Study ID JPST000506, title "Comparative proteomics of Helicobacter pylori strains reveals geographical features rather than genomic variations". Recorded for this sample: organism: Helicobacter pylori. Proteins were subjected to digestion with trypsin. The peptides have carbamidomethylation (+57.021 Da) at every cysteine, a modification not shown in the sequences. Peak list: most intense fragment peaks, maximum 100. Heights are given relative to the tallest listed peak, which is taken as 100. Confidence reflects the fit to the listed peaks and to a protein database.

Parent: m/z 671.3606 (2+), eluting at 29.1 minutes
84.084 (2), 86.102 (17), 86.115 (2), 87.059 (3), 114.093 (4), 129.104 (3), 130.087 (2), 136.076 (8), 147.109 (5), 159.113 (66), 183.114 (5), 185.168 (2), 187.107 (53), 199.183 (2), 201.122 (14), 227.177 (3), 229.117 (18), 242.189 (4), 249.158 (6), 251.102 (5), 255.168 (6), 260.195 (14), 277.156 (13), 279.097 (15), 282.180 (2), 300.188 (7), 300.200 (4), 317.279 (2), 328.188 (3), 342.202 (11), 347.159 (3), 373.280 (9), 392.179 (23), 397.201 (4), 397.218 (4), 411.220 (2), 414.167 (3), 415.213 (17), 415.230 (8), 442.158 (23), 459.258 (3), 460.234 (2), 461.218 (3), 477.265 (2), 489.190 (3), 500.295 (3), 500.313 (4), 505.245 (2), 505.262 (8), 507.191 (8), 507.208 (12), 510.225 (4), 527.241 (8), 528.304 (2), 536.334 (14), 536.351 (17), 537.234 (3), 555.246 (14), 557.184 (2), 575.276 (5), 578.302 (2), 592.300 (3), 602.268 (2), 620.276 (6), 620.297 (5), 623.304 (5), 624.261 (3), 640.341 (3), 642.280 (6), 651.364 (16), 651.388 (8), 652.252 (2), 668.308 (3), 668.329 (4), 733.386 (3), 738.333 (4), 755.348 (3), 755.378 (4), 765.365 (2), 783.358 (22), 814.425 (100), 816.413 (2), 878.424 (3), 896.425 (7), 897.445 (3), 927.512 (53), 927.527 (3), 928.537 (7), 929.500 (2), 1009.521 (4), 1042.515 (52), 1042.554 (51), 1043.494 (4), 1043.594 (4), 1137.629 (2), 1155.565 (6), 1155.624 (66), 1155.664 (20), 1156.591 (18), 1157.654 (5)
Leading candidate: SVLDIYDYLLK
Match probability: 99%
Modified residues: none
Molecular formula: C64H100N12O19
Calculated mass: 1340.7228 Da
Share of listed intensity explained: 60%
Backbone bonds with an ion: 9 of 10
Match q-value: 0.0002
Protein match: Protein jhp_1168 (jhp_1168, Q9ZJY0)
Residues: 233-243
Species: Helicobacter pylori
Order not fixed by the main ion series: S1-V2
Peak assignments: 814.425 (y6); 1155.624 (y9); 159.113 (a2); 927.512 (y7); 187.107 (b2); 1042.554 (y8); 442.158 (int(YDY)); 392.179 (int(DIY)); 229.117 (int(LD)); 415.213 (b4); 536.351 (y4); 651.364 (y5); 279.097 (int(YD)); 260.195 (y2); 201.122 (int(LD-CO)); 507.208 (int(DIYD)); 342.202 (int(LDI)); 373.280 (y3); 505.262 (int(LDIY)); 136.076 (immonium Y); 300.188 (b3); 251.102 (int(YD-CO)); 147.109 (y1); 397.201 (b4-H2O); 130.087 (y1-NH3); 282.180 (b3-H2O); 1137.629 (y9-H2O); 528.304 (b5)